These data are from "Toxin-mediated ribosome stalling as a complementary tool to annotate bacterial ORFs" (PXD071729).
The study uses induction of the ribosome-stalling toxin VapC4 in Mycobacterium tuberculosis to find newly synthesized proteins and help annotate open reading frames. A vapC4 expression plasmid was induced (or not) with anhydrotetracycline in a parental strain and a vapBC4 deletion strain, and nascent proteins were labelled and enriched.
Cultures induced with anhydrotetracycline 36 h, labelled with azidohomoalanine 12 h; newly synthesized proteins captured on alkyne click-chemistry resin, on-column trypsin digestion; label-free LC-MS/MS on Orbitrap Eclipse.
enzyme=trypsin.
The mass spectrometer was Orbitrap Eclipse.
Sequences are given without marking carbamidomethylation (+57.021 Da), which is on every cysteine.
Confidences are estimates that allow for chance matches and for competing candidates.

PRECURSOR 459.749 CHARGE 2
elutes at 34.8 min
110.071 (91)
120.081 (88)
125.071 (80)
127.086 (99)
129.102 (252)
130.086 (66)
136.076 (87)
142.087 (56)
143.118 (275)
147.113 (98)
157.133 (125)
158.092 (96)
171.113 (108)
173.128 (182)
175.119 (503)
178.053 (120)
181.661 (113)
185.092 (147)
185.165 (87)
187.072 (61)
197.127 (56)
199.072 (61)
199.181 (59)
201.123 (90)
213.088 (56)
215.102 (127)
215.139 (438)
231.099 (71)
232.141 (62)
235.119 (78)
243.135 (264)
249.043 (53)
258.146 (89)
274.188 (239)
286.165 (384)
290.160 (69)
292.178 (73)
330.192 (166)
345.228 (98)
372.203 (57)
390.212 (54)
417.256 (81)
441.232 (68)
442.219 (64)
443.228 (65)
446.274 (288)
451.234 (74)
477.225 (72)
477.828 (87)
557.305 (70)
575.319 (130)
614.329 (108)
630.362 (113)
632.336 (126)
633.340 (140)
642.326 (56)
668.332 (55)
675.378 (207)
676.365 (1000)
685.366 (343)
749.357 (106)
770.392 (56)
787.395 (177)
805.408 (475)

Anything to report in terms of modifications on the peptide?
No, none to report.

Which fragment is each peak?
158.092 (y1-NH3) | 175.119 (y1) | 215.139 (a2) | 243.135 (b2) | 345.228 (y3) | 446.274 (y4) | 451.234 (parent-NH3 2+) | 557.305 (y5-H2O) | 575.319 (y5) | 676.365 (y6) | 787.395 (y7-H2O) | 805.408 (y7)

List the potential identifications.
1. IETETGIR, probability 0.99

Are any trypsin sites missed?
No missed sites.

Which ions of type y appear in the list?
y1, y3, y4, y5, y6 and y7.

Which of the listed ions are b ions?
b2.

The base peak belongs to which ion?
m/z: 676.365 | Ion: y6 | Description: the last 6 residues (TETGIR), charge 1+